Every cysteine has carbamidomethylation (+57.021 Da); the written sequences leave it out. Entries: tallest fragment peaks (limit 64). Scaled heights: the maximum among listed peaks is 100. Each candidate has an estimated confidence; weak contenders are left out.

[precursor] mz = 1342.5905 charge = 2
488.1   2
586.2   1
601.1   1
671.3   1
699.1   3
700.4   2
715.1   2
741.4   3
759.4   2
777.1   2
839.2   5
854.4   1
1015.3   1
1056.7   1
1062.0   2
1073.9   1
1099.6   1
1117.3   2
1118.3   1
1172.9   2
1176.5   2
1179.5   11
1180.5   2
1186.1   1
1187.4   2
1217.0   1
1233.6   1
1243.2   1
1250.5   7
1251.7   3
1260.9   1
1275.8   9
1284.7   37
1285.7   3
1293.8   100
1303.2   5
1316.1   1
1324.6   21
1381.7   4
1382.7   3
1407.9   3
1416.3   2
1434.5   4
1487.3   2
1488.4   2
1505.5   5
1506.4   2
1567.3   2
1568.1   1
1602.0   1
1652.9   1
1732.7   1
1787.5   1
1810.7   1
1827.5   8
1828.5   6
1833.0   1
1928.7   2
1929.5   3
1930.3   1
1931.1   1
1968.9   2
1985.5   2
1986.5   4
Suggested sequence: RDS(ph)FIGTPYWMAPEVVMCETSK 98%
Mods: phosphorylation on S3
Chemical formula: C115H175N28O38PS3
Calculated mass: 2683.1522 Da
Matched intensity: 57%
Bond coverage: 7 of 21
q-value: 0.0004
Protein match: STE20-like serine/threonine-protein kinase (Slk, O54988)
Species: Mus musculus
Precursor neutral mass: 2683.166 Da
Explained peaks:
b4-H3PO4 488.1
b5-H3PO4 601.1
b5 699.1
b7-H2O 839.2
y10 1179.5
y10 isotope 1180.5
y11 1250.5
parent-H3PO4 2+ 1293.8
b10 1303.2
y12 1381.7
y12 isotope 1382.7
b11 1434.5
b12-H2O 1487.3
b12 1505.5
b12 isotope 1506.4
b15-H3PO4 1732.7
y15 1827.5
y15 isotope 1828.5
y16 1928.7
b16 1929.5

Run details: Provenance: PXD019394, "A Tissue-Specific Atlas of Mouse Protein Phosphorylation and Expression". The sample material stems from Mus musculus. Sample details: run type: fraction series; material: testis; extract: phosphopeptides, SCX-IMAC enrichment; fraction: 6. The digesting enzyme was trypsin. Which instrument and fragmentation? LTQ Orbitrap and CID. Fragments were measured at unit resolution, so match them within 0.5 m/z.